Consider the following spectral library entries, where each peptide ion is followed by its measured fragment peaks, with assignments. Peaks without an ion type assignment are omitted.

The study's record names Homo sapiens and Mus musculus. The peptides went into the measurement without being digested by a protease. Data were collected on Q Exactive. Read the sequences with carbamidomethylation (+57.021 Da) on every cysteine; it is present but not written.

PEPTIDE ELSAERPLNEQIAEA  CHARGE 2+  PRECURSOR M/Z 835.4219
101.071; 104 immonium Q
102.055; 133 a1
185.127; 74 internal IA
201.086; 712 y2-H2O
215.138; 255 a2
219.097; 86 y2
225.121; 60 b2-H2O
243.133; 97 b2
244.092; 82 internal NE
290.133; 78 y3
314.168; 59 internal IAE
668.333; 91 b6-H2O
686.343; 175 b6
878.458; 97 b8-H2O
896.470; 57 b8
992.504; 64 b9-H2O
1121.550; 237 b10-H2O
1139.559; 194 b10
1140.580; 185 y10
1249.595; 289 b11-H2O
1267.625; 999 b11
1352.715; 159 a12
1380.703; 370 b12
1451.722; 230 b13
Est. probability: 0.99